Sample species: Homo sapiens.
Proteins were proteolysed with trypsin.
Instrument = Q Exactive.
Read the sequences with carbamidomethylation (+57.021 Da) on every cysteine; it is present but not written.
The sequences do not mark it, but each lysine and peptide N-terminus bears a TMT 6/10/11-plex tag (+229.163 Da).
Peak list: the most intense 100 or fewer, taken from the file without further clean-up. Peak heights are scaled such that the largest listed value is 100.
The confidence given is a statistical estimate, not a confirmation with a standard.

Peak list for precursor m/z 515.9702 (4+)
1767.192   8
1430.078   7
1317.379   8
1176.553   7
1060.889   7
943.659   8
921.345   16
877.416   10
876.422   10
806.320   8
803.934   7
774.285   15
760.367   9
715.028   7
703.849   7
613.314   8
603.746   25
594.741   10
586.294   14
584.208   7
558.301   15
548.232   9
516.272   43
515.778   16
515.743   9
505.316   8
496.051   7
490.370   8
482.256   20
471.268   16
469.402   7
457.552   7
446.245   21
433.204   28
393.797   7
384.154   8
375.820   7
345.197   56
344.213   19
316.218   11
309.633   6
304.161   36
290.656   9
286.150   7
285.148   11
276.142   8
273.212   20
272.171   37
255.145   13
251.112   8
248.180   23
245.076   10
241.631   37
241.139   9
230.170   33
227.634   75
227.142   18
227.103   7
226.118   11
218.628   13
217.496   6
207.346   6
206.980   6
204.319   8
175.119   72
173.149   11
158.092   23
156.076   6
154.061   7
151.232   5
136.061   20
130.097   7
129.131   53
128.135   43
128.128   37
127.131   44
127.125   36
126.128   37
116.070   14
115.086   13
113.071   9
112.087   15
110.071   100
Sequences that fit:
- N(deam)HSGNDERDEEDEER (very strong)
Elemental formula: C76[13C]4H122N25[15N]O38
Mass error: -0.0 ppm
Matched intensity: 51%
Backbone bonds with an ion: 10 of 14
Neutral mass: 2059.852 Da
What each peak is: y1 175.119 | y2 304.161 | y3 433.204 | y4 548.232 | y6 806.320 | y7 921.345 | y9++ 603.746 | b1 345.197 | b2 482.256 | b2++ 241.631 | b3++ 285.148 | y1-NH3 158.092 | y2-H2O 286.150 | y9-H2O++ 594.741 | b3-H2O++ 276.142 | immonium H 110.071 | immonium R-NH3 112.087 | cleaved tag 230.170 | tag reporter 126.128 | tag reporter 127.125 | tag reporter 127.131 | tag reporter 128.128 | tag reporter 128.135 | tag reporter 129.131